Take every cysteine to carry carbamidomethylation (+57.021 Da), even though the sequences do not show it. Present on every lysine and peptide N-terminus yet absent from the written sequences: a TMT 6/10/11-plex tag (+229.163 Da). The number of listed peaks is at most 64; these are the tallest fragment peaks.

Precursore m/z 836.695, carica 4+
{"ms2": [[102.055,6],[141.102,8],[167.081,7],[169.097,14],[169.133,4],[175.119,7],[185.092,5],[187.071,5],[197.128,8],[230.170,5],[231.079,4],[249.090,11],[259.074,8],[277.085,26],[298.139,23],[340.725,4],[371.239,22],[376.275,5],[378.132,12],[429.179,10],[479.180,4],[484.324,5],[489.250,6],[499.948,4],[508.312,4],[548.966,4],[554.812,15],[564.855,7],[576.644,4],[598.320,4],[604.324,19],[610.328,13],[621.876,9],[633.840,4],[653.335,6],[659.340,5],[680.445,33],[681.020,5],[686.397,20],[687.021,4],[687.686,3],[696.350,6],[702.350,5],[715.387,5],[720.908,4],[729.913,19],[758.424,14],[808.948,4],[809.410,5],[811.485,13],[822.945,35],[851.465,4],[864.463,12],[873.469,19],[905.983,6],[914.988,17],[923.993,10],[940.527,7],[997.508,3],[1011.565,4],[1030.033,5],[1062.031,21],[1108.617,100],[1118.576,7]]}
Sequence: KVEEALNESGETTM[Oxidation]EIPAEMPVLPVR [0.99]
Elemental formula: C139[13C]8H245N33[15N]2O48S2
Calculated mass: 3342.7457 Da
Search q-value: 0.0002
Protein: Lon protease (lon, A0A6P1ZFG2)
Taxon: Oceanidesulfovibrio marinus
Measured neutral mass: 3342.751 Da
Residues the ladder does not order: K1-A5, P21-V22, P24-V25
Fragment matches:
- imm(E), 102.06
- int PA-CO, 141.10
- int PA, 169.10
- int PV-CO, 169.13
- y1, 175.12
- int GE, 187.07
- int PV, 197.13
- intact tag, 230.17
- int TM[Oxidation]-H2O, 231.08
- int TM[Oxidation], 249.09
- int M[Oxidation]E-H2O, 259.07
- int M[Oxidation]E, 277.09
- int PAE, 298.14
- y6^2, 340.73
- y3, 371.24
- int TM[Oxidation]E, 378.13
- int PAEM, 429.18
- int ETTM[Oxidation], 479.18
- y4, 484.32
- b5^2, 508.31
- y10^2, 554.81
- b6^2, 564.86
- b7^2, 621.88
- y6, 680.45
- b8^2, 686.40
- b9-H2O^2, 720.91
- b9^2, 729.91
- b10^2, 758.42
- y7, 811.49
- b11^2, 822.95
- b12-H2O^2, 864.46
- b12^2, 873.47
- b13-H2O^2, 914.99
- b13^2, 923.99
- y8, 940.53
- b14^2, 997.51
- y9, 1011.57
- b15^2, 1062.03
- y10, 1108.62
- b16^2, 1118.58

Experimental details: This one is from Oceanidesulfovibrio marinus. A sulfate-reducing bacterium isolated from deep-sea cold seep sediment was grown in sulfate-reducing medium with different added sulfur sources (sulfate, thiosulfate, sulfite, sulfide) or incubated in situ at a cold seep versus the laboratory, and its proteome was compared by TMT-labelled quantitative proteomics. The runs are high-pH reverse-phase fractions of a pooled TMT-labelled peptide mixture. Recorded for this sample: run type: fraction series; strain: CS1; material: cells. For digestion, trypsin was used. Measured on Q Exactive Plus (HCD).